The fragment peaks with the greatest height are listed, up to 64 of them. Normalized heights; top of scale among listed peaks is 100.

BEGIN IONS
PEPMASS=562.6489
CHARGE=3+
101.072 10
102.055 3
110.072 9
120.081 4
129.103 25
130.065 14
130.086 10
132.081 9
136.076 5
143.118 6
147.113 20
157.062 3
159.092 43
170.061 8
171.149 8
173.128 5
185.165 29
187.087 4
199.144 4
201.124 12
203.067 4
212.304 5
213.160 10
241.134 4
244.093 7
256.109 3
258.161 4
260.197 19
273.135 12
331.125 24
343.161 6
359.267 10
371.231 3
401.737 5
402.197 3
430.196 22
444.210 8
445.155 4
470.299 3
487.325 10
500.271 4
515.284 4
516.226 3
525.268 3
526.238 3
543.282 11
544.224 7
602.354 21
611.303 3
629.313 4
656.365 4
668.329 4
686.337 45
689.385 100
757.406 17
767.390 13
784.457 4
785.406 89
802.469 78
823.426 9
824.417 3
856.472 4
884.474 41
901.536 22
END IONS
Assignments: Q immonium 101.072, E immonium 102.055, y1-H2O 129.103, y1-NH3 130.086, y1 147.113, int. VV-CO 171.149, int. LS-CO 173.128, int. VL-CO 185.165, int. VV 199.144, int. LS 201.124, int. SD 203.067, int. VL 213.160, int. DQ 244.093, y2 260.197, int. SDQ 331.125, int. DQV 343.161, y3 359.267, b3 371.231, y7²⁺ 401.737, int. SDQV 430.196, int. LSDQ 444.210, int. EEEG 445.155, y4-NH3 470.299, y4 487.325, b4 500.271, y5 602.354, b5-H2O 611.303, b5 629.313, b6-H2O 668.329, b6 686.337, y6 689.385, a7 757.406, b7-H2O 767.390, y7-H2O 784.457, b7 785.406, y7 802.469, b8 884.474, y8 901.536
Proposed peptide: KIEEEGVVLSDQVLK, near certain
Mods: none | Elemental formula: C74H128N18O26 | Theoretical neutral mass: 1684.9247 Da | Explained intensity: 79% | From protein: Xanthine phosphoribosyltransferase (xpt, P42085) | Position in protein: 7-21 | Observed mass: 1684.925 Da | Order not fixed by the main ion series: K1-E3

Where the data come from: Sample organism: Bacillus subtilis subsp. subtilis str. 168. Recorded for this sample: strain: 168. Proteins were proteolysed with trypsin. Run on Q Exactive.